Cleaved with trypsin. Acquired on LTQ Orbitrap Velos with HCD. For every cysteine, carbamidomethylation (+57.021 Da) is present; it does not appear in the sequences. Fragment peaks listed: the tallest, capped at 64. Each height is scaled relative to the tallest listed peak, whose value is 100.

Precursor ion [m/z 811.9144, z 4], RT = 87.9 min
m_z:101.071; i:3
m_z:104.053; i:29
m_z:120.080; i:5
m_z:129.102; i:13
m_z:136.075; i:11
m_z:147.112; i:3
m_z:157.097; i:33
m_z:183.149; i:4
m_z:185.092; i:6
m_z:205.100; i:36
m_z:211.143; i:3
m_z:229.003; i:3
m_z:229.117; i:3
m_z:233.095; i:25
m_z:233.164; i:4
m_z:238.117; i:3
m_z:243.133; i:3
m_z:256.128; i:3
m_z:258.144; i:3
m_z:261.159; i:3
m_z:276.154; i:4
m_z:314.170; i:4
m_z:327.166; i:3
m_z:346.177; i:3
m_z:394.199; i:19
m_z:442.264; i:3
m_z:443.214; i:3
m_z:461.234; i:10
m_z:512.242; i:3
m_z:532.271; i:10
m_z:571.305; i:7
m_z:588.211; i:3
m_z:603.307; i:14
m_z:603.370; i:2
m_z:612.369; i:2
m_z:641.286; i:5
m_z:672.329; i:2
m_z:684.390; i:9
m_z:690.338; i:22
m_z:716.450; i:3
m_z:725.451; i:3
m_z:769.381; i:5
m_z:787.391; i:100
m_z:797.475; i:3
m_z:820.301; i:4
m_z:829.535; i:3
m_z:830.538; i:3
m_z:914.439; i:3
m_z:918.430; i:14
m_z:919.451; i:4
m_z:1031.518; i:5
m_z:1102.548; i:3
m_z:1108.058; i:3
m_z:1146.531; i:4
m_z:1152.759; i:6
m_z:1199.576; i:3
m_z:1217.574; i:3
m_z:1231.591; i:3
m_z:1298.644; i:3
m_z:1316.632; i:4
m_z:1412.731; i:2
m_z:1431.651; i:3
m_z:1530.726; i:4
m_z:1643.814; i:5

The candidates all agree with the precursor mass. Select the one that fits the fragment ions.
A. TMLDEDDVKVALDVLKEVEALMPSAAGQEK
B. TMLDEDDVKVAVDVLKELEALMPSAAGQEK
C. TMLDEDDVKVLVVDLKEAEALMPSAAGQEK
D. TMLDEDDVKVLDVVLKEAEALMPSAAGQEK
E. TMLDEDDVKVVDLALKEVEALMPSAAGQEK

Selected: B, TMLDEDDVKVAVDVLKELEALMPSAAGQEK. How many b and y ions match? 17 for A, 21 for B, 17 for C, 17 for D and 16 for E.

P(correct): 99%
Peak labels:
- imm Q, 101.071
- imm M, 104.053
- y1-H2O, 129.102
- y1, 147.112
- internal PS-CO, 157.097
- internal PS, 185.092
- a2, 205.100
- internal LD, 229.117
- b2, 233.095
- internal PSA-H2O, 238.117
- internal EL, 243.133
- internal PSA, 256.128
- y2-H2O, 258.144
- y2, 276.154
- internal VDV, 314.170
- internal PSAA, 327.166
- b3, 346.177
- y8++, 394.199
- internal DVKV, 442.264
- internal ELEA, 443.214
- y4, 461.234
- internal PSAAGQ, 512.242
- y5, 532.271
- y6, 603.307
- y7-H2O, 672.329
- y7, 690.338
- y8-H2O, 769.381
- y8, 787.391
- b7, 820.301
- y9, 918.430
- y10, 1031.518
- y11, 1102.548
- b10, 1146.531
- b11, 1217.574
- y12, 1231.591
- b12, 1316.632
- b13, 1431.651
- b14, 1530.726
- b15, 1643.814